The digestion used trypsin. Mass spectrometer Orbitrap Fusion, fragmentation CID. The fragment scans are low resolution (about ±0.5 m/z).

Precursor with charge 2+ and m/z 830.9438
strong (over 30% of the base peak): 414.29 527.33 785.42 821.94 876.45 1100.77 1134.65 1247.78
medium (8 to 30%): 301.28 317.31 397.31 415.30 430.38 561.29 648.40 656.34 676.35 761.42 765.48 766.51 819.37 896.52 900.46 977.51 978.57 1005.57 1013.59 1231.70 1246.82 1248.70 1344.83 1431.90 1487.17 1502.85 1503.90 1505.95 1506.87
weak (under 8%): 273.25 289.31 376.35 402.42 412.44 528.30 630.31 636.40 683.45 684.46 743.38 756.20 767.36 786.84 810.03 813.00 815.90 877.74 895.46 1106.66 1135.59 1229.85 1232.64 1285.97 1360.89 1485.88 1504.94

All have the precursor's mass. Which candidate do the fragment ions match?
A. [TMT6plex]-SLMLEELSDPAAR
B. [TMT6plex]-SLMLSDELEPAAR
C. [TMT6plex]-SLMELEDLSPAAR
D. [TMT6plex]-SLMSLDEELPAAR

Best fit: D
Ion types: b and y; matched: 9 for A, 15 for B, 9 for C and 19 for D.

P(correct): 99%
Peaks accounted for:
- a1, 289.31
- b1 or y3, 317.31
- y4-NH3, 397.31
- a2, 402.42
- b2-H2O, 412.44
- y4, 414.29
- y4 M+1, 415.30
- b2, 430.38
- y5, 527.33
- y5 M+1, 528.30
- b3, 561.29
- b4-H2O, 630.31
- b4, 648.40
- y6, 656.34
- b5-H2O, 743.38
- b5, 761.42
- y7, 785.42
- parent-H2O++, 821.94
- b6, 876.45
- y8, 900.46
- a7, 977.51
- b7, 1005.57
- y9, 1013.59
- y10, 1100.77
- a8, 1106.66
- b8, 1134.65
- b8 M+1, 1135.59
- b9-H2O, 1229.85
- y11, 1231.70
- y11 M+1, 1232.64
- b9, 1247.78
- b9 M+1, 1248.70
- y12 or b10, 1344.83